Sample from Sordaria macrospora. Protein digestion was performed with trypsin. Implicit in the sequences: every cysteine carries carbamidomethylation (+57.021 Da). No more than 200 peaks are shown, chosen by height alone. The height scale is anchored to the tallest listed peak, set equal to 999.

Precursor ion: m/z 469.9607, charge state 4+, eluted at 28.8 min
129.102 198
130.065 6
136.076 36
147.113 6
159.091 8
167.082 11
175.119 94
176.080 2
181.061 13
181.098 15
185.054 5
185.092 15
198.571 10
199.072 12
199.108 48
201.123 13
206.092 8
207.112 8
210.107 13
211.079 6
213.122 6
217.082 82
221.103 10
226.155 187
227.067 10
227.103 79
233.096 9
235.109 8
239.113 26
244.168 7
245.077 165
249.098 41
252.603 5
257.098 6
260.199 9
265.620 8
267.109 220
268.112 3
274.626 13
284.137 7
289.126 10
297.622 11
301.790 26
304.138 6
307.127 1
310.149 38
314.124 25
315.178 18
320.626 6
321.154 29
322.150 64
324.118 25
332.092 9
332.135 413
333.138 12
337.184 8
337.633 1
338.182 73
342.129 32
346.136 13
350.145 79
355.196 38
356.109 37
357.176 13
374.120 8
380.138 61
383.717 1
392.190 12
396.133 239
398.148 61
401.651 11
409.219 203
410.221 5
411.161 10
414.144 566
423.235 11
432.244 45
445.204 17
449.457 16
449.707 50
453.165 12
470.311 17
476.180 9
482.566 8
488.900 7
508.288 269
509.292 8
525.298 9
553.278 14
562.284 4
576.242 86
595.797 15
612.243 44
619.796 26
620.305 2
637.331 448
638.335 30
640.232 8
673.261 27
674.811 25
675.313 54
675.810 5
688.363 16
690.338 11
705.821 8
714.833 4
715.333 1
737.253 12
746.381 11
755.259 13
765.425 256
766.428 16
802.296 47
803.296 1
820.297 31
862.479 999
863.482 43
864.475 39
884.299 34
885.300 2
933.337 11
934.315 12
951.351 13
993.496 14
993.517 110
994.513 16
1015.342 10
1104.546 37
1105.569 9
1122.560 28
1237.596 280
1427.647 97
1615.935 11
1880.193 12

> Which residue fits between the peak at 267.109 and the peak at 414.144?
That is a gap of 147.035, so it matches methionine (M) with oxidation (residue mass 147.035).

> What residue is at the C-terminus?
R, that is, arginine.

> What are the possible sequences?
HEM(+15.99)PEDEMPKEVAYR
Confidence in the match: 99%
Other candidates: -

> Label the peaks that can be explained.
| m/z | ion |
|---|---|
| 175.119 | y1 |
| 338.182 | y2 |
| 409.219 | y3 |
| 508.288 | y4 |
| 637.331 | y5 |
| 765.425 | y6 |
| 862.479 | y7 |
| 993.517 | y8 |
| 1122.560 | y9 |
| 1237.596 | y10 |
| 267.109 | b2 |
| 414.144 | b3 |
| 320.626 | b5^2+ |
| 755.259 | b6 |
| 1015.342 | b8 |
| 321.154 | y2-17 |
| 392.190 | y3-17 |
| 1104.546 | y9-18 |
| 674.811 | y11-18^2+ |
| 249.098 | b2-18 |
| 350.145 | b3-64 |
| 396.133 | b3-18 |
| 198.571 | b3-18^2+ |
| 576.242 | b5-64 |
| 737.253 | b6-18 |
| 951.351 | b8-64 |
| 612.243 | b10-17^2+ |
| 239.113 | a2 |
| 199.108 | internal PE-28 |
| 207.112 | internal AY-28 |
| 217.082 | internal ED-28 |
| 226.155 | internal PK |
| 227.067 | internal ED-18 |
| 227.103 | internal PE |
| 235.109 | internal AY |
| 245.077 | internal ED |
| 324.118 | internal PED-18 |
| 337.184 | internal PKE-18 |
| 342.129 | internal PED |
| 355.196 | internal PKE |
| 356.109 | internal EDE-18 |
| 374.120 | internal EDE |
| 688.363 | internal PKEVAY |
| 136.076 | immonium Y |
| 268.112 | b2 isotope |
| 410.221 | y3 isotope |
| 509.292 | y4 isotope |
| 638.335 | y5 isotope |
| 766.428 | y6 isotope |
| 863.482 | y7 isotope |
| 994.513 | y8 isotope |

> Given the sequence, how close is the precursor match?
The computed m/z is 469.9606; the error is therefore +0.3 ppm.